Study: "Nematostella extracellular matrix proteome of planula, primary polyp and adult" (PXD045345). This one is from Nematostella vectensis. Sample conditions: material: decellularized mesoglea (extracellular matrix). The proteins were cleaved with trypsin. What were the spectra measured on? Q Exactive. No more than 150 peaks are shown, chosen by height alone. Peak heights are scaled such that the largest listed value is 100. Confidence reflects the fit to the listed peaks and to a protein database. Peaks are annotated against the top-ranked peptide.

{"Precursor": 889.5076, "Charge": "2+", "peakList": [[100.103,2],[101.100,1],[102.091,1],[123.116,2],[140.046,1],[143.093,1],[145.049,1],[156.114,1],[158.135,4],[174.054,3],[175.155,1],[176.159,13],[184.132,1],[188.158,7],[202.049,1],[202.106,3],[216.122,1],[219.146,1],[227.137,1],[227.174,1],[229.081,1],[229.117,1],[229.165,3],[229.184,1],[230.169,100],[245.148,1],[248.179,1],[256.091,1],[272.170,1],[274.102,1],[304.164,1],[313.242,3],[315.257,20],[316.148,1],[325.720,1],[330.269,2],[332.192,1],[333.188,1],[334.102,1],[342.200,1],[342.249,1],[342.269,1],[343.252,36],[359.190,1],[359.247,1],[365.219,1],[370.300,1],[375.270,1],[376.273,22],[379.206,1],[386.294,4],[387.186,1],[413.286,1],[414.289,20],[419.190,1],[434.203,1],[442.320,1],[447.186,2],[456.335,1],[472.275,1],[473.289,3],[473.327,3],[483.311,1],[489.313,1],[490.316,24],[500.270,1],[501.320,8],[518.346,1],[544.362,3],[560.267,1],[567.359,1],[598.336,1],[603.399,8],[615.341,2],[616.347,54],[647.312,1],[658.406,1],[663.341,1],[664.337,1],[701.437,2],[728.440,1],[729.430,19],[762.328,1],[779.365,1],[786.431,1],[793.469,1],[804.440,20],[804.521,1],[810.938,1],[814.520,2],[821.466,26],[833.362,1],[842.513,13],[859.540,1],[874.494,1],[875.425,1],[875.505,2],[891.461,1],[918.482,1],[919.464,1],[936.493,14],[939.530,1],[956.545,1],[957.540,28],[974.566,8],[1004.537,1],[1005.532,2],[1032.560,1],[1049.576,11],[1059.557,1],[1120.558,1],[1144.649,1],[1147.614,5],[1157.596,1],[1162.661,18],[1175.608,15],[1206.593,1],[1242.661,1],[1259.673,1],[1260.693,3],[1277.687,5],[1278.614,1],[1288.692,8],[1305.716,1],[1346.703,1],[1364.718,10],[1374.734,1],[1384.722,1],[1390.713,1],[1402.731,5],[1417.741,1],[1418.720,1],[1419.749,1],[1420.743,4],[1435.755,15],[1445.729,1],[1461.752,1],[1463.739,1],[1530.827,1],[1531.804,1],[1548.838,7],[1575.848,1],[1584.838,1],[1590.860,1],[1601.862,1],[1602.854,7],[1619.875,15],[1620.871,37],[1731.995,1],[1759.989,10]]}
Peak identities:
227.174	LL internal
229.117	DL internal
230.169	intact tag
256.091	ASD-H2O internal
274.102	ASD internal
315.257	a1
316.148	SDL internal
334.102	DW[Dioxidation] internal
342.200	DLL internal
343.252	b1
359.247	y1-NH3
376.273	y1
386.294	a2
387.186	ASDL internal
414.289	b2
447.186	LDW[Dioxidation] internal
473.289	y2-NH3
473.327	a3
483.311	b3-H2O
490.316	y2
501.320	b3
560.267	LLDW[Dioxidation] internal
598.336	b4-H2O
603.399	y3
616.347	b4
701.437	a5
729.430	b5
804.440	y4-NH3
814.520	a6
821.466	y4
842.513	b6
918.482	y5-H2O
919.464	y5-NH3
936.493	y5
939.530	b7-H2O
957.540	b7
1032.560	y6-NH3
1049.576	y6
1144.649	y7-H2O
1147.614	a8
1157.596	b8-H2O
1162.661	y7
1175.608	b8
1259.673	y8-H2O
1260.693	a9
1277.687	y8
1288.692	b9
1346.703	y9-H2O
1364.718	y9
1374.734	a10
1384.722	b10-H2O
1402.731	b10
1417.741	y10-H2O
1418.720	y10-NH3
1435.755	y10
Best candidate: [TMT6plex]-LASDLLDW[Dioxidation]INK[TMT6plex] (fairly confident)
Formula: C75[13C]8H134N16[15N]2O24
Precursor mass error: -1.2 ppm
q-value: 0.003
Protein match: Alpha actinin (NEMVEDRAFT_v1g206855, A7S4X0)
Position in protein: 278-288
Species: Nematostella vectensis
Stretches of unproven order: none